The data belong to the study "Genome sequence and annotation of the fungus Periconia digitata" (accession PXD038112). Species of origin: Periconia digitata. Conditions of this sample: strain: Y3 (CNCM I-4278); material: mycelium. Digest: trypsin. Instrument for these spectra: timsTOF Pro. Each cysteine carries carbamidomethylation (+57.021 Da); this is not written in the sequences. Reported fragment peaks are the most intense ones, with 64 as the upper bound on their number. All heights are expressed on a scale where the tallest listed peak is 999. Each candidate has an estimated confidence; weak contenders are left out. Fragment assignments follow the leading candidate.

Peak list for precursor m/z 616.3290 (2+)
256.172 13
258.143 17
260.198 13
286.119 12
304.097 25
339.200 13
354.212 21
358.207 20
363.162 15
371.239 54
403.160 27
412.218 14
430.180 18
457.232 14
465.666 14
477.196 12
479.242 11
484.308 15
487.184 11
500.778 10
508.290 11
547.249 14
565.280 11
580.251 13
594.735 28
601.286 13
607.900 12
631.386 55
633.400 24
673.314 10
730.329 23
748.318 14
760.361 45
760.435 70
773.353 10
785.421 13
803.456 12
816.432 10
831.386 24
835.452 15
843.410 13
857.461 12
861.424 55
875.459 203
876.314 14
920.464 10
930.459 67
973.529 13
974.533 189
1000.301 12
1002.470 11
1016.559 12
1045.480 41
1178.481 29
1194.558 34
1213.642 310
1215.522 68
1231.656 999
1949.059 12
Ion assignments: 371.239 is y3+ | 631.386 is y5+ | 760.435 is y6+ | 875.459 is y7+ | 974.533 is y8+ | 258.143 is b2+ | 601.286 is b5+ | 861.424 is b7+ | 354.212 is y3-NH3+ | 857.461 is y7-H2O+ | 339.200 is b3-H2O+ | 730.329 is b6-H2O+ | 843.410 is b7-H2O+ | 1231.656 is precursor+
Possible peptides:
1. EKVDEFLPVR | firm
Mods: none; Chemical formula: C56H90N14O17; Precursor mass error: -14.1 ppm; Bonds covered: 5 of 9; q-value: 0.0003